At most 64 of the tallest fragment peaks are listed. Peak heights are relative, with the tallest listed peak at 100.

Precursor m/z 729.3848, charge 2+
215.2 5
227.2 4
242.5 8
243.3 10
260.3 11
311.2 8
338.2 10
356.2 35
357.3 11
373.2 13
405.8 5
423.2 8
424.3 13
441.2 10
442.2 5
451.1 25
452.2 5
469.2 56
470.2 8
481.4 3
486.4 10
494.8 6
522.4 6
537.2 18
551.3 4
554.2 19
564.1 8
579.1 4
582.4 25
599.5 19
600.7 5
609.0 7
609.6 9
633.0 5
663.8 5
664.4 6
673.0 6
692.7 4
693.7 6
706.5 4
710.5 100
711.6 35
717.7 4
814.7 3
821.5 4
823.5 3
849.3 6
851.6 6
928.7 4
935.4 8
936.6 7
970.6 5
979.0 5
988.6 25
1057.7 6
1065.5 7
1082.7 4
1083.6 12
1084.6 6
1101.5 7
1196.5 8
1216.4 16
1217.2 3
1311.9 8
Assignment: IQDIHEISFIDK
Match probability: 99%
Not ruled out: none
Molecular formula: C66H104N16O21; Monoisotopic mass: 1456.7562 Da; Error: -0.8 ppm; Measured neutral mass: 1456.755 Da; Residues whose order the peaks leave open: E6-S8
Identified fragments: b8 2+ 469.2; y8 2+ 494.8; y4 522.4; y9 2+ 551.3; y10 2+ 609.0; y11 2+ 673.0; a7 821.5; y7 851.6; y8-H2O 970.6; y8 988.6; b9-H2O 1065.5; b9 1083.6; y9 1101.5; b10 1196.5; y10 1216.4; y10 isotope 1217.2; b11 1311.9

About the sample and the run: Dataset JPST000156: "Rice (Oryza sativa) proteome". Organism: Oryza sativa. Proteolysis was carried out with trypsin. Analysis was carried out on LTQ Orbitrap. Fragments were measured at unit resolution, so match them within 0.5 m/z.